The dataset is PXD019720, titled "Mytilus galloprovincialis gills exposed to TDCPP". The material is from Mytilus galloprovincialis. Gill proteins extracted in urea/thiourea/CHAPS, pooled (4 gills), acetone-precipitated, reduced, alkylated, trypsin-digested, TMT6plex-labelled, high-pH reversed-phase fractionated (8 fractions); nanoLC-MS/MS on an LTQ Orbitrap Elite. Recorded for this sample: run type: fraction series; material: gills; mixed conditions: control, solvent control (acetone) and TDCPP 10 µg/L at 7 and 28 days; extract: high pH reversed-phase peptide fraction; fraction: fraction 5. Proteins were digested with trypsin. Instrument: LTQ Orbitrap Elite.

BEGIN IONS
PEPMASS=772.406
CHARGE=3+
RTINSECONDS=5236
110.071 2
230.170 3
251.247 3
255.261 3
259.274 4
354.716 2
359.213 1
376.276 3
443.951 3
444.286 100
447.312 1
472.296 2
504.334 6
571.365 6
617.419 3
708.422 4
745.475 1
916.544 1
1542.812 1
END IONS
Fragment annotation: [(376.28, "y1"), (447.31, "y2"), (504.33, "y3"), (617.42, "y4"), (745.48, "y5"), (916.54, "y7"), (359.21, "b1"), (472.30, "b2"), (571.37, "b3"), (708.42, "b4"), (354.72, "b4++"), (110.07, "imm. H"), (230.17, "cleaved tag")]
Matches:
- (tmt)-EIVHM(ox)QAGQC(cam)GNQIGAK(tmt), 0.99
Mods: a TMT 6/10/11-plex tag on the N-terminus, oxidation on M5, carbamidomethylation on C10 and a TMT 6/10/11-plex tag on K17
Chemical formula: C91[13C]8H165N27[15N]2O30S2
Theoretical neutral mass: 2314.1928 Da
Bonds covered: 10 of 16
Order not fixed by the main ion series: M5-C10, G11-N12